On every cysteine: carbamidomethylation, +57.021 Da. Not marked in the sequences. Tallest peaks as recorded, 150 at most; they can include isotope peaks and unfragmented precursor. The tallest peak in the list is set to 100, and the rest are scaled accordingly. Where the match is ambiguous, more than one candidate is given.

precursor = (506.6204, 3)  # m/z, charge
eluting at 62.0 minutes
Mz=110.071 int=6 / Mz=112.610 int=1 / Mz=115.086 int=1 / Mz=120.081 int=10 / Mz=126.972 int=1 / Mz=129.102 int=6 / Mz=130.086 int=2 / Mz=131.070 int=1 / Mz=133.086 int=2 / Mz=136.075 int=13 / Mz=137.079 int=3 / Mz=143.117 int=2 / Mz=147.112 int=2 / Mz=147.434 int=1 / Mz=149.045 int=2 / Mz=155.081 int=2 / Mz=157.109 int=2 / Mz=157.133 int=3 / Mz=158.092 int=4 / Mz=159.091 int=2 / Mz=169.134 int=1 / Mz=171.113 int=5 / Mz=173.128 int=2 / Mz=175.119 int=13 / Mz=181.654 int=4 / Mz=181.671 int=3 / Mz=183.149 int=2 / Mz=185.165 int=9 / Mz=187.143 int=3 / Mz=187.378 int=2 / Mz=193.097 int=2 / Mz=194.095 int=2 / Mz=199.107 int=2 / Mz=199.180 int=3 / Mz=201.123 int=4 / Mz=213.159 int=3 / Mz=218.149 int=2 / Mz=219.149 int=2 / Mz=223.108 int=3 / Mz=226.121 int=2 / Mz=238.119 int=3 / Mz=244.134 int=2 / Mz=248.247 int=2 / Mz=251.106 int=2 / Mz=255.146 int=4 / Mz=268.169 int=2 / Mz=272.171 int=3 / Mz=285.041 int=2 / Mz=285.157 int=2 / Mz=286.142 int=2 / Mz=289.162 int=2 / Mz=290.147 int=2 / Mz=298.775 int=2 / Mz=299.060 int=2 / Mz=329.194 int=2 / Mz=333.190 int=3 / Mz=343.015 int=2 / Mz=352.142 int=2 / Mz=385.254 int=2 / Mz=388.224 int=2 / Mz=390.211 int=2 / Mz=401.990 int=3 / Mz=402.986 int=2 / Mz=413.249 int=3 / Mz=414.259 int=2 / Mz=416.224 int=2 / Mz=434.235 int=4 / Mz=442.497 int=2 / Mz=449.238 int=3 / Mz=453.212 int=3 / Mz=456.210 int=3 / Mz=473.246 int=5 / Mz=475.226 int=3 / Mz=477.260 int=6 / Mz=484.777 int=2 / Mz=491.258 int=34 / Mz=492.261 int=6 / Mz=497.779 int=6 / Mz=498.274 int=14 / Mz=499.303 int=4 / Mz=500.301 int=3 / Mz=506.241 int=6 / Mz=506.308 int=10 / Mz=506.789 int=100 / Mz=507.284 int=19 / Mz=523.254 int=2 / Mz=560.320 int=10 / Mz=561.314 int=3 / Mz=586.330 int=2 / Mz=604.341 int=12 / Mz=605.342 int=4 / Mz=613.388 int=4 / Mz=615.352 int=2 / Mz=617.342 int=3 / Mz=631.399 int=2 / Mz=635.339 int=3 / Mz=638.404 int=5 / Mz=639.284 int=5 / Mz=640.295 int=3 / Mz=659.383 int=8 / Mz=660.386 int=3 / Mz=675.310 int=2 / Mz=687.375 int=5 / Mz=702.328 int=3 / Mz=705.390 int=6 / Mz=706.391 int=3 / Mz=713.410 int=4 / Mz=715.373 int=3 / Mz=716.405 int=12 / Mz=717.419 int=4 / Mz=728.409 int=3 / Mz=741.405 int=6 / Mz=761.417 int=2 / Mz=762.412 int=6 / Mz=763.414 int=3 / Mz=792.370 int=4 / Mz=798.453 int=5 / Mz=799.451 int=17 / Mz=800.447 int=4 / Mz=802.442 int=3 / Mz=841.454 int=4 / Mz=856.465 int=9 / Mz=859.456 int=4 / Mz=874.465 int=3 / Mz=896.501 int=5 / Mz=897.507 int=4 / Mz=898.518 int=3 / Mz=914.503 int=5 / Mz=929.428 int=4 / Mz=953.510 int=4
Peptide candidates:
* KGQVFVGPTIGTGTR, probability 99%
Modifications: none
Chemical formula: C67H112N20O20
Monoisotopic mass: 1516.8362 Da
Error: +2.1 ppm
Explained intensity: 29%
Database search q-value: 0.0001
Protein match: Conserved protein (Rv1455, O53147)
Protein positions: 126-140
Precursor neutral mass: 1516.839 Da
Order taken from the database: K1-V4, G13-T14
Peak assignments: y1 175.119; y3 333.190; y4 434.235; y5 491.258; y6 604.341; y7 705.390; y8 802.442; y9 859.456; b4 413.249; b5 560.320; b6 659.383; b7 716.405; b9 914.503; y1-18 157.109; y1-17 158.092; y4-18 416.224; y5-18 473.246; y6-18 586.330; y7-18 687.375; y9-18 841.454; b9-18 896.501; b9-17^2 449.238; a4 385.254; int GQV 285.157; imm F 120.081; y5+i 492.261; y6+i 605.342; b6+i 660.386; y7+i 706.391; b9-18+i 897.507; b9-18+2i 898.518

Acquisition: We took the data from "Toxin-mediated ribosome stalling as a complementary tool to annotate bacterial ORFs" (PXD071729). This one is from Mycobacterium tuberculosis H37Rv. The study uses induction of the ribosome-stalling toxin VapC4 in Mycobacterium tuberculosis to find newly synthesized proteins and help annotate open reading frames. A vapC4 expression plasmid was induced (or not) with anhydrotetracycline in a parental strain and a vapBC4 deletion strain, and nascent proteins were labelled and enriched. Digestion was done with trypsin. Instrument for these spectra: Orbitrap Eclipse.